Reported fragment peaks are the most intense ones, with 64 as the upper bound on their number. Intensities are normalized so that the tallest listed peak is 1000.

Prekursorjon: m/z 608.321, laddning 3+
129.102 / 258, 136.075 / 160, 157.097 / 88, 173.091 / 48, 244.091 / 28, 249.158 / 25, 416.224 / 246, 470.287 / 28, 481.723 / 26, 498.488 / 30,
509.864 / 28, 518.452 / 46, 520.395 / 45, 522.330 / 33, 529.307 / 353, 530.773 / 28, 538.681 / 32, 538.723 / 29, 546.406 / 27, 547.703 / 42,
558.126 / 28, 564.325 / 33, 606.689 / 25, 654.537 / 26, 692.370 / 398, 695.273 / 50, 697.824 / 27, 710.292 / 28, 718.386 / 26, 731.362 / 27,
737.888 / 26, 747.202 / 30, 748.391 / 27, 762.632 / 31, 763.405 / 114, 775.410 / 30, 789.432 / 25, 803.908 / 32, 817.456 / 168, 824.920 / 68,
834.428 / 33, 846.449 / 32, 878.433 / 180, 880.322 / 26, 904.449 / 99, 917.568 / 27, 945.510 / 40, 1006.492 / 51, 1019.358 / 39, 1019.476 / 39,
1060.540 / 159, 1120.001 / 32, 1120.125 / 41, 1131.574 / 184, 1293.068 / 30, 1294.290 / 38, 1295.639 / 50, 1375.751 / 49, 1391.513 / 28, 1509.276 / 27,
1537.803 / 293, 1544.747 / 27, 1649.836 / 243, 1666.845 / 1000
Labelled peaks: y2 at 173.091, y4 at 416.224, y5 at 529.307, y6 at 692.370, y7 at 763.405, y8 at 878.433, y9 at 1006.492, y13 at 1537.803, y14 at 1666.845, b2 at 157.097, b6 at 718.386, b7 at 817.456, b8 at 945.510, b9 at 1060.540, b9++ at 530.773, b10 at 1131.574, y14-NH3 at 1649.836, y14-H2O++ at 824.920, a2 at 129.102, QD internal at 244.091, Y immonium at 136.075
Candidates, best first:
- GVEYRLVQDAYLSRPG [99%]
PTMs: none
Formula: C81H127N23O25
Bonds covered: 10 of 15
Taxon: Bos taurus

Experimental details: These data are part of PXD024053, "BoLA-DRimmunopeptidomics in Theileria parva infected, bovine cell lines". The sample comes from Bos taurus. A protease was not used on the sample before the peptides were measured.